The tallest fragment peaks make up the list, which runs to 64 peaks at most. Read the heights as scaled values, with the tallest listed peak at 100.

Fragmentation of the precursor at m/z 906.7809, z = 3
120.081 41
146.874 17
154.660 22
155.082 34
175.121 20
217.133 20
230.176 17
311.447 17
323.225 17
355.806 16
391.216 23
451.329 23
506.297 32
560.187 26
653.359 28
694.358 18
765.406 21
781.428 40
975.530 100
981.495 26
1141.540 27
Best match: (+304.21)-NSFQAEC(+57.02)VGPFSDPLASSTFPR
Est. probability: 0.90
Modifications: a TMTpro tag on the N-terminus and carbamidomethylation on C7
Matched intensity: 66%
Cleavages seen: 9 of 21
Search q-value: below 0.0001
Source protein: Disks large-associated protein 1 (Dlgap1, Q9D415)
Position in protein: 51-72
Organism: Mus musculus
Precursor neutral mass: 2717.321 Da
Fragment assignments:
imm. F 120.081
GP internal 155.082
y1+ 175.121
b2+ 506.297
b3+ 653.359
y6+ 694.358
y7+ 765.406
b4+ 781.428
y9+ 975.530
b6+ 981.495
b7+ 1141.540

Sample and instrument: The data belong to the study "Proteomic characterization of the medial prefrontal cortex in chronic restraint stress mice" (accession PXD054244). The biological source of the sample is Mus musculus. Recorded for this sample: material: medial prefrontal cortex. The peptides result from digestion with trypsin. Source instrument: Orbitrap Fusion Lumos.